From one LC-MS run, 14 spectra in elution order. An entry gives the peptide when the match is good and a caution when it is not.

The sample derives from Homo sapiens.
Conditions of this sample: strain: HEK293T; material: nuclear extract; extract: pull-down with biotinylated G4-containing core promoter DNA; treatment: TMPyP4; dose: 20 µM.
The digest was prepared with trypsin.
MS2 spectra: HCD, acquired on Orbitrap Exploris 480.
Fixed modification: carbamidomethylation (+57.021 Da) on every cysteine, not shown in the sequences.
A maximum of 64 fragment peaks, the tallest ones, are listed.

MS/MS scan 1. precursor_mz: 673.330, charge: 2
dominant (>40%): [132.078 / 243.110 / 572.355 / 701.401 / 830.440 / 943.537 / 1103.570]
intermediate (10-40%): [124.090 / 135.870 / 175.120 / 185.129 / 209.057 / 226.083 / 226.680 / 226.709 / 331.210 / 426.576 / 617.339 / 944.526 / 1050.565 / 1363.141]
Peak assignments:
m/z 175.120: y1+ +R
m/z 331.210: y3+ +GV
m/z 572.355: y5+ +LQ
m/z 701.401: y6+ +E
m/z 830.440: y7+ +E
m/z 943.537: y8+ +L
m/z 1103.570: y9+ +C
m/z 243.110: b2+ +NQ
m/z 226.083: b2-NH3+
Assignment: NQCLEELQGVR
Certainty: near certain, 99%
Calculated mass: 1344.6456 Da
Protein match: Protein RRP5 homolog (PDCD11, Q14690)
Precursor neutral mass: 1344.645 Da

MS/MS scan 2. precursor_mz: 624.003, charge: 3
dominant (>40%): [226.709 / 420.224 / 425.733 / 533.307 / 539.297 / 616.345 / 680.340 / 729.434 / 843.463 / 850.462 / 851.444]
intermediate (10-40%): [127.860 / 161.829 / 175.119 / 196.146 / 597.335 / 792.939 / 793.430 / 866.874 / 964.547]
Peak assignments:
m/z 175.119: y1+ +R
m/z 420.224: y4+ +GST
m/z 533.307: y5+ +I
m/z 680.340: y6+ +M(ox)
m/z 793.430: b8+
m/z 850.462: b9+ +G
m/z 425.733: b9++
m/z 539.297: b11++ +IN
m/z 616.345: y6-CH4SO+
m/z 729.434: y7-CH4SO+
Assignment: QIS(-h2o)RPSAAGINLM(ox)IGSTR
Certainty: long shot, 15%
Other possibilities: QISRPS(-h2o)AAGINLM(ox)IGSTR - long shot, 15%; anything else - likely, 70%
Too few site-determining ions to place the modification firmly.
Precursor neutral mass: 1868.987 Da

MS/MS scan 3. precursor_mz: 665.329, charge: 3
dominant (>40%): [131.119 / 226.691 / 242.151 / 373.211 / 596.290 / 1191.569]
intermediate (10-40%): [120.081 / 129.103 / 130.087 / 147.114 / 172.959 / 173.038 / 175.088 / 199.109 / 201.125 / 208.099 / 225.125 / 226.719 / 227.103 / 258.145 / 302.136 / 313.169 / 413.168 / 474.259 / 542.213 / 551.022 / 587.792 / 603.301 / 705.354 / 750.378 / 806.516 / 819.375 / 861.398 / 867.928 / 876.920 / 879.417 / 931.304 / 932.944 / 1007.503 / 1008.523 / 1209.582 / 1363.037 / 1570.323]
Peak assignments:
m/z 147.114: y1+ +K
m/z 373.211: y3+ +PE
m/z 474.259: y4+ +T
m/z 603.301: y5+ +E
m/z 750.378: y6+ +F
m/z 879.417: y7+ +E
m/z 1007.503: y8+ +K
m/z 1209.582: y9+ +W(ox)
m/z 705.354: y11++ +SL
m/z 876.920: y14++ +EVD
m/z 242.151: b2+ +LQ
m/z 129.103: y1-H2O+
m/z 130.087: y1-NH3+
m/z 258.145: y2-H2O+
m/z 861.398: y7-H2O+
m/z 1191.569: y9-H2O+
m/z 596.290: y9-H2O++
m/z 867.928: y14-H2O++
m/z 225.125: b2-NH3+
m/z 199.109: TP internal
m/z 201.125: SL internal
m/z 227.103: PE internal
m/z 302.136: VDS internal
m/z 120.081: imm. F
Assignment: LQEVDSLW(ox)KEFETPEK
Certainty: very likely, 90%
Calculated mass: 1992.9680 Da
Protein match: Nucleolar protein 58 (NOP58, Q9Y2X3)
Precursor neutral mass: 1992.965 Da

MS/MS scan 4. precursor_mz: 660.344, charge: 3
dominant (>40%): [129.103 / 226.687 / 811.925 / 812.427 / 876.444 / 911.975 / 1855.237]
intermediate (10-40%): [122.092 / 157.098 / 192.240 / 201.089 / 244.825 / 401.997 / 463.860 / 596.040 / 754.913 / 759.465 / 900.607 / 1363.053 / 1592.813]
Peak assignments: -
Assignment: unknown
Precursor neutral mass: 1978.010 Da

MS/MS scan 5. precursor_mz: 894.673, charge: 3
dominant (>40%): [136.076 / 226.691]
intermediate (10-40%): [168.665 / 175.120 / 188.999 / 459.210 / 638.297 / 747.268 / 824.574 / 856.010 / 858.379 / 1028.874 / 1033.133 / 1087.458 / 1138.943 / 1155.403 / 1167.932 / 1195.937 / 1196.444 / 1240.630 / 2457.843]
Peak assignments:
m/z 175.120: y1+ +R
m/z 638.297: y6+
m/z 858.379: y8+ +GY
m/z 1087.458: y10+ +ND
m/z 1028.874: y19++
m/z 1138.943: y21++ +GY
m/z 1195.937: y23++ +GG
m/z 1155.403: b12+
m/z 136.076: imm. Y
m/z 1196.444: y23++ iso1
Assignment: GAYGGGYGGYDDYGGYNDGYGFGSDR plus a sodium ion in place of a proton (+21.982 Da), site not determined
Certainty: toss-up, 40%
Other possibilities: anything else - toss-up, 60%
Precursor neutral mass: 2680.997 Da

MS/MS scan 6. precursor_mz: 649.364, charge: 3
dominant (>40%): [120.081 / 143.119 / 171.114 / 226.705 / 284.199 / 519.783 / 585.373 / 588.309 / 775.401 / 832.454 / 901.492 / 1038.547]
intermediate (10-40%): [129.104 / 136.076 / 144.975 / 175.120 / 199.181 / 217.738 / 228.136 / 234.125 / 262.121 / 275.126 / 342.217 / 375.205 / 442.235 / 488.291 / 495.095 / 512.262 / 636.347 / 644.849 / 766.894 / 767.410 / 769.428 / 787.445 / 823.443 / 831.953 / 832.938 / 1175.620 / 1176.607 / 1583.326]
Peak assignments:
m/z 175.120: y1+ +R
m/z 585.373: y5+
m/z 787.445: y6+ +W(ox)
m/z 901.492: y7+ +N
m/z 1038.547: y8+ +H
m/z 519.783: y8++
m/z 1175.620: y9+ +H
m/z 588.309: y9++
m/z 644.849: y10++ +I
m/z 775.401: y12++ +NF
m/z 831.953: y13++ +I
m/z 171.114: b2+ +GL
m/z 284.199: b3+ +L
m/z 769.428: y6-H2O+
m/z 442.235: y7-H2O++
m/z 636.347: y10-NH3++
m/z 766.894: y12-NH3++
m/z 823.443: y13-NH3++
m/z 143.119: a2+
m/z 228.136: IN internal
m/z 234.125: NF-CO internal
m/z 262.121: NF internal
m/z 275.126: HH internal
m/z 375.205: INF internal
m/z 488.291: LINF internal
m/z 512.262: NFIH internal
m/z 120.081: imm. F
m/z 832.454: y13++ iso1
Assignment: GLLINFIHHNW(ox)PSLLR
Certainty: likely, 75%
Other possibilities: anything else - long shot, 25%
Precursor neutral mass: 1945.070 Da

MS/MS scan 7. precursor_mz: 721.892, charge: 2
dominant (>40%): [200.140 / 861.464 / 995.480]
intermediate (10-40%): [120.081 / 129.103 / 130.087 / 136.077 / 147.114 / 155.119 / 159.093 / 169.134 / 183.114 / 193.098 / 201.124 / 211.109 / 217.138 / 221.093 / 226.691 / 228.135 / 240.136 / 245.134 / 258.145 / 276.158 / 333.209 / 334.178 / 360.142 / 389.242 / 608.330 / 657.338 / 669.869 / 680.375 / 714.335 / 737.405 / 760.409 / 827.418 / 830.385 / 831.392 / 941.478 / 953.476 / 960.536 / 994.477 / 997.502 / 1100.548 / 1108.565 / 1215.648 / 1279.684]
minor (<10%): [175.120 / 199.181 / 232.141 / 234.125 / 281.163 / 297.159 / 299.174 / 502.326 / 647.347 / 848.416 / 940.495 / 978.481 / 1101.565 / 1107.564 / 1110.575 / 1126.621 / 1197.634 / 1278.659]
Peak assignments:
m/z 147.114: y1+ +K
m/z 276.158: y2+ +E
m/z 389.242: y3+ +L
m/z 502.326: y4+ +I
m/z 760.409: y6+ +EE
m/z 861.464: y7+ +T
m/z 960.536: y8+ +V
m/z 1215.648: y11+ +ATT(-h2o)
m/z 608.330: y11++
m/z 228.135: b2+ +NL
m/z 299.174: b3+ +A
m/z 129.103: y1-H2O+
m/z 130.087: y1-NH3+
m/z 258.145: y2-H2O+
m/z 1126.621: y10-H2O+
m/z 1197.634: y11-H2O+
m/z 211.109: b2-NH3+
m/z 281.163: b3-H2O+
m/z 1278.659: b12-H2O+
m/z 200.140: a2+
m/z 360.142: TEE internal
Assignment: NLATT(-h2o)VTEEILEK
Certainty: toss-up, 45%
Other possibilities: NLAT(-h2o)TVTEEILEK - toss-up, 45%
Too few site-determining ions to place the modification firmly.
Protein match: Heterogeneous nuclear ribonucleoprotein R (HNRNPR, O43390)
Precursor neutral mass: 1441.769 Da

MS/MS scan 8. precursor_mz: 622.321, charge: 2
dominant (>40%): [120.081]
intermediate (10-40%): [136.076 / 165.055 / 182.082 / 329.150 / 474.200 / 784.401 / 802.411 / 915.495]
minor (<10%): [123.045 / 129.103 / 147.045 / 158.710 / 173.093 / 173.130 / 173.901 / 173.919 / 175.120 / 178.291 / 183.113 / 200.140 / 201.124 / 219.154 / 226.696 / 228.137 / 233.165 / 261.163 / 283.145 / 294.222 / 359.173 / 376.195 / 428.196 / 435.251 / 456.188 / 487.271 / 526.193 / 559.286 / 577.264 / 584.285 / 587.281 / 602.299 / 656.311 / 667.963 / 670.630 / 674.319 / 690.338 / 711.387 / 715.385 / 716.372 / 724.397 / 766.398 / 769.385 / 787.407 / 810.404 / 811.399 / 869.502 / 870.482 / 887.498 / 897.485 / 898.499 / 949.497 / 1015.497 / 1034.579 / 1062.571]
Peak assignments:
m/z 182.082: y1+ +Y
m/z 329.150: y2+ +F
m/z 487.271: b5+
m/z 602.299: b6+ +D
m/z 715.385: b7+ +I
m/z 802.411: b8+ +S
m/z 915.495: b9+ +L
m/z 1062.571: b10+ +F
m/z 584.285: b6-H2O+
m/z 784.401: b8-H2O+
m/z 897.485: b9-H2O+
m/z 887.498: a9+
m/z 1034.579: a10+
m/z 173.130: IS-CO internal
m/z 183.113: IS-H2O internal
m/z 201.124: IS internal
m/z 233.165: LF-CO internal
m/z 261.163: LF internal
m/z 359.173: PGGF internal
m/z 474.200: PGGFD internal
m/z 120.081: imm. F
m/z 136.076: imm. Y
Assignment: KPGGFDISLFY
Certainty: near certain, 99%
Calculated mass: 1242.6285 Da
Protein match: X-ray repair cross-complementing protein 6 (XRCC6, P12956)
Precursor neutral mass: 1242.627 Da

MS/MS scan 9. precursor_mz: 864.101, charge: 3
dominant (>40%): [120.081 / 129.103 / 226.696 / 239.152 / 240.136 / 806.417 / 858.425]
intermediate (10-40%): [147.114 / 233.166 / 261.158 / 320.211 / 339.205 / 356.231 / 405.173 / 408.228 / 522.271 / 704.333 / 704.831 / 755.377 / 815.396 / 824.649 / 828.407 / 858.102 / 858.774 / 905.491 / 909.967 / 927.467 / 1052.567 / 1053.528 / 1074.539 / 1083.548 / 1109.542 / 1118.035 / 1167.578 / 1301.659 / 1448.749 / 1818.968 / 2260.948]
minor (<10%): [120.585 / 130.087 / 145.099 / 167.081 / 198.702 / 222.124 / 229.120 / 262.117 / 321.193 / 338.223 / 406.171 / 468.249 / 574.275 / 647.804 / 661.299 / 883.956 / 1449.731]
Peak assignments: -
Assignment: no confident match
Precursor neutral mass: 2589.281 Da

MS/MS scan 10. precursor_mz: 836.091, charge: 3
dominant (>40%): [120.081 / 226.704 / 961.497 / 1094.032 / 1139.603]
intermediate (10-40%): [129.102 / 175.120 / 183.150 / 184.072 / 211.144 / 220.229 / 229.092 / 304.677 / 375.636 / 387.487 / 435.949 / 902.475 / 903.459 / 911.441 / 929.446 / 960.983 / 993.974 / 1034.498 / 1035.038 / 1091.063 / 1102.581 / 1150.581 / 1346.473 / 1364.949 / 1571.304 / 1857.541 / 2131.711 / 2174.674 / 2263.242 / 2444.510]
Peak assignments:
m/z 175.120: y1+ +R
m/z 902.475: y7+
m/z 1102.581: y9+ +TV
m/z 911.441: y15++
m/z 960.983: y16++ +V
m/z 1091.063: y18++ +LF
m/z 1139.603: y19++ +P
m/z 229.092: b2+ +NN
m/z 120.081: imm. F
Assignment: NNPLFVNLNNELTVEEQVEIR with a sodium ion in place of a proton (+21.982 Da); the site is not settled
Certainty: toss-up, 40%
Other possibilities: anything else - toss-up, 60%
Precursor neutral mass: 2505.251 Da

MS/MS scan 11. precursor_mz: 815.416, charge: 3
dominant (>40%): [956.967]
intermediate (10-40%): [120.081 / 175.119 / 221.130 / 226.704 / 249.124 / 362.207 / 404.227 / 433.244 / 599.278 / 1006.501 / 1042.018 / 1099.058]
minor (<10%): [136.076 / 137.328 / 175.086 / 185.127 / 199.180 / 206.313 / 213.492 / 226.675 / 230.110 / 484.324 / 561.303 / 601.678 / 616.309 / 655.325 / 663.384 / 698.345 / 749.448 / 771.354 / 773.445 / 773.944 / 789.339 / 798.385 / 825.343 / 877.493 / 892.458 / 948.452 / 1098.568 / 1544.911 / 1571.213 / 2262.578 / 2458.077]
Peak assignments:
m/z 175.119: y1+ +R
m/z 663.384: y5+
m/z 956.967: y17++
m/z 1006.501: y18++ +V
m/z 1042.018: y19++ +A
m/z 1098.568: y20++ +I
m/z 249.124: b2+ +TF
m/z 362.207: b3+ +I
m/z 433.244: b4+ +A
m/z 404.227: y3-NH3+
m/z 948.452: y17-NH3++
m/z 221.130: a2+
m/z 120.081: imm. F
Assignment: TFIAVPASNSGLCIVNDELFVR + a sodium ion in place of a proton (+21.982 Da) (site open)
Certainty: toss-up, 40%
Other possibilities: anything else - toss-up, 60%
Precursor neutral mass: 2443.226 Da

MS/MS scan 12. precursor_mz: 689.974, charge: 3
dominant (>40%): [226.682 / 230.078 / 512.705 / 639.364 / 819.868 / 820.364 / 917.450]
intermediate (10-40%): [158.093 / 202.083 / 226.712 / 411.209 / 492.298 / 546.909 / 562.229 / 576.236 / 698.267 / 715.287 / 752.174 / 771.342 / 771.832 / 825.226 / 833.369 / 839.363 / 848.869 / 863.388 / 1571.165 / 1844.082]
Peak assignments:
m/z 492.298: y4+
m/z 639.364: y5+ +F
m/z 771.342: y14++
m/z 819.868: y15++ +P
m/z 863.388: y16++ +S
m/z 230.078: b2+ +ND
m/z 158.093: y1-NH3+
m/z 202.083: a2+
Assignment: NDLSPASSGNAVYDFFIGR with a calcium ion in place of two protons (+37.947 Da); the site is not settled
Certainty: toss-up, 40%
Other possibilities: anything else - toss-up, 60%
Precursor neutral mass: 2066.900 Da

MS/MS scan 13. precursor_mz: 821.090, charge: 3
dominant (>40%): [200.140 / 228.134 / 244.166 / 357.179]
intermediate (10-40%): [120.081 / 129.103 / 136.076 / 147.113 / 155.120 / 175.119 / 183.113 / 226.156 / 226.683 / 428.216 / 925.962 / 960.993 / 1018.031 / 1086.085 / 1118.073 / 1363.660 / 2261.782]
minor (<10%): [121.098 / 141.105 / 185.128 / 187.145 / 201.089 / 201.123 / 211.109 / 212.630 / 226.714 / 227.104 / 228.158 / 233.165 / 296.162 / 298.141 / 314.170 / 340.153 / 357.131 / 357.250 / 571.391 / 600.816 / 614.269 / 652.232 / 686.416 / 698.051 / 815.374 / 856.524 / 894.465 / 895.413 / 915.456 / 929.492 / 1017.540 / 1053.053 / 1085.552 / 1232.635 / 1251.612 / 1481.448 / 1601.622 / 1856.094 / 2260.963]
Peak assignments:
m/z 147.113: y1+ +K
m/z 244.166: y2+ +P
m/z 357.250: y3+ +L
m/z 571.391: y5+ +LT
m/z 686.416: y6+ +D
m/z 856.524: y8+ +AV
m/z 1232.635: y11+ +PE(na)Q
m/z 960.993: y17++
m/z 1017.540: y18++ +L
m/z 1053.053: y19++ +A
m/z 228.134: b2+ +NL
m/z 357.179: b3+ +E
m/z 428.216: b4+ +A
m/z 129.103: y1-H2O+
m/z 226.156: y2-H2O+
m/z 211.109: b2-NH3+
m/z 340.153: b3-NH3+
m/z 200.140: a2+
m/z 185.128: AL internal
m/z 201.089: EA internal
m/z 227.104: EP internal
m/z 296.162: LEA-H2O internal
m/z 314.170: LEA internal
Assignment: NLEALALDLM(ox)EPEQAVDLTLPK with a sodium ion in place of a proton (+21.982 Da); the site is not settled
Certainty: very likely, 90%
Protein match: X-ray repair cross-complementing protein 6 (XRCC6, P12956)
Precursor neutral mass: 2460.248 Da

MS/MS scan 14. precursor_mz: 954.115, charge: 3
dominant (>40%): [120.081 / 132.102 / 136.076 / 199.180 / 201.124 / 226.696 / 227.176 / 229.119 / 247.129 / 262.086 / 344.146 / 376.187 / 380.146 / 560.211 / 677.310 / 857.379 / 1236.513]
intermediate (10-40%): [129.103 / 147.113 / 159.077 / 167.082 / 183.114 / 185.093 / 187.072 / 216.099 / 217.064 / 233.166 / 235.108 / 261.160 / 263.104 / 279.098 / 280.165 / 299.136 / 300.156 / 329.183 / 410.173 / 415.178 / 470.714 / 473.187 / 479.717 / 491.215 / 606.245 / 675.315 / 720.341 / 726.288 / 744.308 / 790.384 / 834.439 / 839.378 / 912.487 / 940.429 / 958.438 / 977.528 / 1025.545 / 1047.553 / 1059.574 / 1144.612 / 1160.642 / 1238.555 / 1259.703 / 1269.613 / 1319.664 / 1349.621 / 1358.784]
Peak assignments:
m/z 132.102: y1+ +L
m/z 247.129: y2+ +D
m/z 262.086: b2+ +M(ox)N
m/z 473.187: b4+ +PN
m/z 560.211: b5+ +S
m/z 744.308: b7+ +PS
m/z 857.379: b8+ +I
m/z 958.438: b9+ +T
m/z 1236.513: b11+ +YD
m/z 1349.621: b12+ +I
m/z 229.119: y2-H2O+
m/z 300.156: y3-H2O+
m/z 726.288: b7-H2O+
m/z 839.378: b8-H2O+
m/z 940.429: b9-H2O+
m/z 299.136: PNS internal
m/z 329.183: ISQ internal
m/z 344.146: IDD internal
m/z 376.187: LFD internal
m/z 380.146: TYD internal
m/z 410.173: FDF internal
m/z 491.215: DFID internal
m/z 120.081: imm. F
m/z 136.076: imm. Y
Assignment: M(ox)NPNSPSITYDISQLFDFIDDLADL
Certainty: very likely, 90%
Calculated mass: 2859.3161 Da
Protein match: Enhancer of rudimentary homolog (ERH, P84090)
Precursor neutral mass: 2859.323 Da